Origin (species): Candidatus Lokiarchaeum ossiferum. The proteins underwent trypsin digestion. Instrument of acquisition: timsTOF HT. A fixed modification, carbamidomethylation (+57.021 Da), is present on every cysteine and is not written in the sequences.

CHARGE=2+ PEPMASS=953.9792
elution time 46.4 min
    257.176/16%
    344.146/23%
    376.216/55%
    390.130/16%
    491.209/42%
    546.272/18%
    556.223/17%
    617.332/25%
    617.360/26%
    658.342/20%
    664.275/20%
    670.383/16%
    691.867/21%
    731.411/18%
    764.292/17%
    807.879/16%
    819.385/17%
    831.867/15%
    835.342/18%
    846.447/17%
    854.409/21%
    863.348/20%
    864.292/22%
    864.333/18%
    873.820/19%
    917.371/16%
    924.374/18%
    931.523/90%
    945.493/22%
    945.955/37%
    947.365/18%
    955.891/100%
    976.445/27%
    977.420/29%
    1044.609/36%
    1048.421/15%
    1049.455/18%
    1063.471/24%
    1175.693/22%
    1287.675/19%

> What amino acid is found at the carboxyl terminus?
K (lysine).

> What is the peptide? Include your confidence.
VDEFEDQLSNIQITQK
Probability correct: 99%
Other possibilities: none

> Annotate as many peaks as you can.
y8: 931.523
y3: 376.216
b4: 491.209
y9: 1044.609
b8: 976.445
y5: 617.360
b9: 1063.471
b3: 344.146
b7: 863.348
y11: 1287.675

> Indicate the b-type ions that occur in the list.
b3, b4, b7, b8 and b9.

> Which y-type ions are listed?
y3, y5, y8, y9 and y11.

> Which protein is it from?
DNA-directed RNA polymerase subunit Rpo3 (rpo3, A0ABY6HYW1), residues 296 to 311.